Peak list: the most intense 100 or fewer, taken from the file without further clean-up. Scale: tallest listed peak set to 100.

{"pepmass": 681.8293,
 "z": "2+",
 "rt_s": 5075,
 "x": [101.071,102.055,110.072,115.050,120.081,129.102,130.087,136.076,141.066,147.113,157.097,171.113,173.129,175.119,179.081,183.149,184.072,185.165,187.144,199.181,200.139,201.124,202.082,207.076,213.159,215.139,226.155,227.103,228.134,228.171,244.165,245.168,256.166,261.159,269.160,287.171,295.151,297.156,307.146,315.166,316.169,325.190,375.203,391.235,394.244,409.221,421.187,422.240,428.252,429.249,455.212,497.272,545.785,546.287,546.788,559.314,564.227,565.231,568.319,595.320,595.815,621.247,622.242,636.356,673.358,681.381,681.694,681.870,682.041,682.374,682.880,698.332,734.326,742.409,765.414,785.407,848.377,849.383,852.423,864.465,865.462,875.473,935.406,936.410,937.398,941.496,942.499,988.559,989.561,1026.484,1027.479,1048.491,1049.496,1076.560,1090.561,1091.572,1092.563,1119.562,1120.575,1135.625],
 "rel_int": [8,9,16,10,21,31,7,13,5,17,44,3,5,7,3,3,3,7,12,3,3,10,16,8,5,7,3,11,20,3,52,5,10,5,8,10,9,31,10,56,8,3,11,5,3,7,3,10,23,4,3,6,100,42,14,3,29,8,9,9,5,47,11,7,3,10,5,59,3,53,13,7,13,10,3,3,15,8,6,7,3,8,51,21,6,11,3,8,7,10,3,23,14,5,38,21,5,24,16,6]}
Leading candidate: [Carbamyl]-ASLLSNLGPC[Carbamidomethyl]C[Carbamidomethyl]K, firm, 99%
PTMs: carbamylation on the N-terminus, carbamidomethylation on C10 and carbamidomethylation on C11; Elemental formula: C55H95N17O19S2; Source protein: Zinc finger CCCH domain-containing protein 13 (ZC3H13, Q5T200); Location: 1582-1593; Neutral mass: 1361.644 Da
Marked peaks: y1 at 147.113, y2 at 307.146, y4 at 564.227, y5 at 621.247, y6 at 734.326, y7 at 848.377, y8 at 935.406, y9 at 1048.491, b1 at 115.050, b2 at 202.082, b3 at 315.166, b4 at 428.252, b7 at 742.409, y1-H2O at 129.102, y1-NH3 at 130.087, b2-H2O at 184.072, b3-H2O at 297.156, b5-H2O at 497.272, a3 at 287.171, b3 isotope at 316.169, y4 isotope at 565.231, y7 isotope at 849.383, y8 isotope at 936.410, y9 isotope at 1049.496

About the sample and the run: The biological source of the sample is Homo sapiens. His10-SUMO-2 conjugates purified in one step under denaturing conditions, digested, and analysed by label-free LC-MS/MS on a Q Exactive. Sample details: strain: U2OS; treatment: untreated; time: 0 h; extract: His10-SUMO-2 conjugate purification (denaturing). The proteins underwent trypsin digestion. MS/MS fragmentation: HCD.